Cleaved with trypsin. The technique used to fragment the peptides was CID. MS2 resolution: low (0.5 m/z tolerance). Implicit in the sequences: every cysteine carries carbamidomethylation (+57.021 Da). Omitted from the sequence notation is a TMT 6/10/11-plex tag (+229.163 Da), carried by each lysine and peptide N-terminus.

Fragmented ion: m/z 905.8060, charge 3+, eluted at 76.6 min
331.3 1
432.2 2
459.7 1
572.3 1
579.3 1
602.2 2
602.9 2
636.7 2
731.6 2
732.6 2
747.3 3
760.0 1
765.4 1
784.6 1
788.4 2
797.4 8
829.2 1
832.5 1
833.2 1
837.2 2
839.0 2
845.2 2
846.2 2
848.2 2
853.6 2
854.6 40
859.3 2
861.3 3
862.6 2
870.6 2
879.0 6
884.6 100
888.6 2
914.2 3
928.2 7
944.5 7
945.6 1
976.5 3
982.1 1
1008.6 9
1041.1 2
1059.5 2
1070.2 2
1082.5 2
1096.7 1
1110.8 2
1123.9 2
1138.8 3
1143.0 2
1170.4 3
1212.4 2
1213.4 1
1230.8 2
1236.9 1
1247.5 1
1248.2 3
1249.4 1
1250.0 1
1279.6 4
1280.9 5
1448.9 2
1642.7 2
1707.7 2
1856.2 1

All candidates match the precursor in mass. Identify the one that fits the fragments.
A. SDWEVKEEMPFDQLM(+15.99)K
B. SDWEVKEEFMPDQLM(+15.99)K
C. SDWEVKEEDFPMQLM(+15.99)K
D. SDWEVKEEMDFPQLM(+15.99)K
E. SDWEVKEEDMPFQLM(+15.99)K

SDWEVKEEMDFPQLM(+15.99)K (D). Count the b and y ions that match: 14 for A, 12 for B, 12 for C, 17 for D and 14 for E.

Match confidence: 0.99
Peak annotations: 602.2 b6++; 797.4 b9++; 854.6 b10++; 861.3 y5; 928.2 b11++; 1008.6 y6; 1143.0 y14++; 1170.4 b15++; 1707.7 b10